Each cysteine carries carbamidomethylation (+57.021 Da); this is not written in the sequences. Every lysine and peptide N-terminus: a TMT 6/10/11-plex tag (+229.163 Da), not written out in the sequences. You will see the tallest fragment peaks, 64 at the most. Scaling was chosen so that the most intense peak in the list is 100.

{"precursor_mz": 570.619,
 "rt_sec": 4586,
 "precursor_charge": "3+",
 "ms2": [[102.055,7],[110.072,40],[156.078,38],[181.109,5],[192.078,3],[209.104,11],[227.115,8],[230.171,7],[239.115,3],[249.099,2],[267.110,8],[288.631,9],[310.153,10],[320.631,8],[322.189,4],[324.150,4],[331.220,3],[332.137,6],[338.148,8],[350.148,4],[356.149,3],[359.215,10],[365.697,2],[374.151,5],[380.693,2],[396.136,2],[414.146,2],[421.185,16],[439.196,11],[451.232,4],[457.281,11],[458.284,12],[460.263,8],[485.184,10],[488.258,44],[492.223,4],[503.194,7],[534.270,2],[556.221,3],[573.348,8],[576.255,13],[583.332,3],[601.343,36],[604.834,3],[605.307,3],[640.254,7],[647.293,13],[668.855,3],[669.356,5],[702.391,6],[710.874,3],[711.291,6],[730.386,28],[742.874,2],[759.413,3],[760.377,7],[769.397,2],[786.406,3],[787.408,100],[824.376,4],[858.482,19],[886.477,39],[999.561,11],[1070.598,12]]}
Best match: EELEGVLAHEM(+15.99)AH
ID confidence: almost certain, 99%
Alternatives: -
Calculated mass: 1708.8293 Da; Cleavages seen: 12 of 12; Source protein: Protease HtpX homolog (htpX, B8G2E4); Organism: Desulfitobacterium hafniense; Neutral mass: 1708.835 Da; Peptide ends: one end was not made by the enzyme; Order not shown by the fragments: none
Peak annotations: y1 = 156.08 | y2 = 227.12 | y3 = 374.15 | y4 = 503.19 | y5 = 640.25 | y5++ = 320.63 | y6 = 711.29 | y6++ = 356.15 | y7 = 824.38 | b1 = 359.22 | b2 = 488.26 | b3 = 601.34 | b4 = 730.39 | b5 = 787.41 | b6 = 886.48 | b7 = 999.56 | b8 = 1070.60 | b10++ = 668.86 | y2-H2O = 209.10 | y3-CH4SO = 310.15 | y4-CH4SO = 439.20 | y4-H2O = 485.18 | y5-CH4SO = 576.26 | y5-CH4SO++ = 288.63 | y6-CH4SO = 647.29 | y6-CH4SO++ = 324.15 | y7-CH4SO = 760.38 | b3-H2O = 583.33 | b5-H2O = 769.40 | a1 = 331.22 | a2 = 460.26 | a3 = 573.35 | a4 = 702.39 | a5 = 759.41 | a6 = 858.48 | HE-CO internal = 239.12 | HE-H2O internal = 249.10 | HE internal = 267.11 | LAH internal = 322.19 | AHE internal = 338.15 | HEM(+15.99)-H2O internal = 396.14 | HEM(+15.99) internal = 414.15 | LAHE internal = 451.23 | immonium E = 102.06 | immonium H = 110.07 | whole tag = 230.17 | b10++ isotope = 669.36

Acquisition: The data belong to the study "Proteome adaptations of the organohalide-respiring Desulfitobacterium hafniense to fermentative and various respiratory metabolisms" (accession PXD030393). Taxon: Desulfitobacterium hafniense DCB-2. The proteins underwent trypsin digestion. Instrument used: Orbitrap Fusion Lumos. Fragmentation used: HCD.